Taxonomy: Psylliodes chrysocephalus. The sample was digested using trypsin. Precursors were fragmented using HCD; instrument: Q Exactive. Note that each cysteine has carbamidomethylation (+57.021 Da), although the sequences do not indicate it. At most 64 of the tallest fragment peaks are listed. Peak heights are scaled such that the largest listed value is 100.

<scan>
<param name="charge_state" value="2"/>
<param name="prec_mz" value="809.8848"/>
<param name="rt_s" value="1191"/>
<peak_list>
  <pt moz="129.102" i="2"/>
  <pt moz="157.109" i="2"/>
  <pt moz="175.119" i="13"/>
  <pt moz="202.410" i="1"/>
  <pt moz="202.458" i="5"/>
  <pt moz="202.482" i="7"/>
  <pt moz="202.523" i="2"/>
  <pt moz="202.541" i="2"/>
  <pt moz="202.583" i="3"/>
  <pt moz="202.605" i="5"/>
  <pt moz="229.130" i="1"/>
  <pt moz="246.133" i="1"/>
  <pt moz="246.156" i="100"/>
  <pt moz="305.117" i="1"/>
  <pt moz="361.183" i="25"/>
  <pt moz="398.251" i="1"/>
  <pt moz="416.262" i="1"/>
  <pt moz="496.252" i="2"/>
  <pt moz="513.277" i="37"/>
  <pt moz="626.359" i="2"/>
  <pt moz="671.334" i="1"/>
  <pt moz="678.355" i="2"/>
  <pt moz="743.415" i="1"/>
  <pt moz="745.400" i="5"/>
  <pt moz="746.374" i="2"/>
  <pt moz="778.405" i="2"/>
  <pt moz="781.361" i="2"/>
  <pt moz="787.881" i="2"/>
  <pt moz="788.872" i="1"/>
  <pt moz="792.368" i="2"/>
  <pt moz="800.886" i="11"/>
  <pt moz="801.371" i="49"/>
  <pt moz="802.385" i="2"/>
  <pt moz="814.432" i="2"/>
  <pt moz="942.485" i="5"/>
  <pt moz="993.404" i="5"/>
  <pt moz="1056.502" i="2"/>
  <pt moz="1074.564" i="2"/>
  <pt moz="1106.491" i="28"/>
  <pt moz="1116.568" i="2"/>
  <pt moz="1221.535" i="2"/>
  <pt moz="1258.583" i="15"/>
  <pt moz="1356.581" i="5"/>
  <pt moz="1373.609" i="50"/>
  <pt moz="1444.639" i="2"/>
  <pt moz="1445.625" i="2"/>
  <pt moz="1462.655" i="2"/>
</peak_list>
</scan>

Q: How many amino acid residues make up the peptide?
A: Number of residues: 14.

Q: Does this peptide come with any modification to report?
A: No, there is none to report.

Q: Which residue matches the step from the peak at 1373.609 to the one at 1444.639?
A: The distance between the peaks is 71.030, which fits the residue mass of alanine (A), 71.037.

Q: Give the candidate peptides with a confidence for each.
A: RLQDIGMQNSDDAR - 0.99

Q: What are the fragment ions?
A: y1-H2O at 157.109, y1 at 175.119, y2-NH3 at 229.130, y2 at 246.156, y3 at 361.183, b3 at 398.251, b4-NH3 at 496.252, b4 at 513.277, b5 at 626.359, p-H2O++ at 800.886, p-NH3++ at 801.371, b7 at 814.432, b8 at 942.485, y9 at 993.404, y10 at 1106.491, b11 at 1258.583, b12-NH3 at 1356.581, b12 at 1373.609, b13 at 1444.639, y13-NH3 at 1445.625, y13 at 1462.655

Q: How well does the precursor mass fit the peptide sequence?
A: That is an error of +1.3 ppm, since the calculated m/z is 809.8837.

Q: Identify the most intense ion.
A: The ion at m/z 246.156 is y2, corresponding to the last 2 residues (AR), charge 1+.